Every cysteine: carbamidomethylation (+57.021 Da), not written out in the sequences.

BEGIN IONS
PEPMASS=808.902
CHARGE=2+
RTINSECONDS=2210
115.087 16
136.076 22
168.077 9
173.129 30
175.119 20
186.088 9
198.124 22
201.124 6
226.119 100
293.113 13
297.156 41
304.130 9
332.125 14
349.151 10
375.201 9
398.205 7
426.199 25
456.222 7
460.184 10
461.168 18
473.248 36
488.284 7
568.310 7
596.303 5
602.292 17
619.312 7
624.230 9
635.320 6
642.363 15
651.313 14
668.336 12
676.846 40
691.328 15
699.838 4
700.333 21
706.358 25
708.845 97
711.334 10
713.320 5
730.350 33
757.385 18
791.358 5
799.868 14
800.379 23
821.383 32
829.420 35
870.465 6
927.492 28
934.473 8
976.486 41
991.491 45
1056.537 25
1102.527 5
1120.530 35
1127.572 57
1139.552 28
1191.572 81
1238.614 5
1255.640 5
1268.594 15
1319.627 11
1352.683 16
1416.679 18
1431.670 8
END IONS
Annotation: 175.12: y1 +R, 375.20: y3 +AE, 488.28: y4 +L, 635.32: y5 +M[Oxidation], 706.36: y6 +A, 821.38: y7 +D, 934.47: y8 +L, 991.49: y9 +G, 1120.53: y10 +E, 1191.57: y11 +A, 1319.63: y12 +Q, 1416.68: y13 +P, 708.85: y13++, 201.12: b2 +TV, 642.36: y6-CH4SO, 757.39: y7-CH4SO, 870.47: y8-CH4SO, 927.49: y9-CH4SO, 1056.54: y10-CH4SO, 1102.53: y10-H2O, 1127.57: y11-CH4SO, 1255.64: y12-CH4SO, 651.31: y12-H2O++, 1352.68: y13-CH4SO, 676.85: y13-CH4SO++, 699.84: y13-H2O++, 700.33: y13-NH3++, 173.13: a2, 297.16: internal PQA, 426.20: internal PQAE, 596.30: internal PQAEGL
Putative peptide: TVPQAEGLDAM[Oxidation]LAER (99%)
Modifications: oxidation on M11 | Formula: C67H113N19O25S | Theoretical neutral mass: 1615.7876 Da | Backbone bonds with an ion: 12 of 14 | From protein: Adenylate kinase (ADK1, A0A2H3H241) | Protein positions: 128-142 | Species: Gibberella zeae | Residues whose order the peaks leave open: T1-V2, A13-E14

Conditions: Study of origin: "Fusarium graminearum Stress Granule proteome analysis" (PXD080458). Species of origin: Fusarium graminearum. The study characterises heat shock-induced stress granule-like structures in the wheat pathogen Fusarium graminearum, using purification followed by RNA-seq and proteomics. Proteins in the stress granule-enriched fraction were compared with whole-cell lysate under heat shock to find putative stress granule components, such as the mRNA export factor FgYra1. Sample conditions: extract: stress granule-enriched fraction. The protease used was trypsin. Run on Q Exactive.